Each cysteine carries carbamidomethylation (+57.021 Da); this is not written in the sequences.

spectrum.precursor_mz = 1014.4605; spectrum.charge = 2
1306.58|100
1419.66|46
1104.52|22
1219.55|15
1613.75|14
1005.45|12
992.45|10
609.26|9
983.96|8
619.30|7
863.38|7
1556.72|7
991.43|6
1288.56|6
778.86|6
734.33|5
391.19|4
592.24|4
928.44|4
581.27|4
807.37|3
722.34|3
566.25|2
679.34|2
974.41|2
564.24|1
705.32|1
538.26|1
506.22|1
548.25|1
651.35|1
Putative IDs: {"[Carbamyl]-ELEGHISDLQEDLDSER": 0.90}
Chemical formula: C82H130N24O36
Backbone bonds with an ion: 13 of 16
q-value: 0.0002
Protein's organism: Homo sapiens
Measured neutral mass: 2026.906 Da
Stretches of unproven order: L2-E3, S15-R17
Ion assignments:
391.19 y3
506.22 y4
619.30 y5
734.33 y6
863.38 y7
991.43 y8
1104.52 y9
1219.55 y10
1306.58 y11
1419.66 y12
1556.72 y13
778.86 y13++
1613.75 y14
807.37 y14++
928.44 y16++
609.26 b5
722.34 b6
974.41 y8-NH3
1288.56 y11-H2O
581.27 a5
1005.45 p-H2O++

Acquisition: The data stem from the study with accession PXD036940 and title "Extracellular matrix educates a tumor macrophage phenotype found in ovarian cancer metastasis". Species of origin: Homo sapiens. The study asks whether the tumor extracellular matrix directly educates tumor-associated macrophage phenotypes in ovarian cancer omental metastasis. Patient metastatic tissues were decellularized, and their ECM composition was profiled by ECM-focused proteomics; these profiles were grouped into ECM composition groups and related to disease score and immune cell counts. Monocytes were then cultured on the decellularized tissues. Conditions of this sample: clinical group: ovarian cancer metastasis; extract: ECM enrichment, urea solubilization, trypsin digest. The proteins had been digested by trypsin. Acquisition instrument: Q Exactive.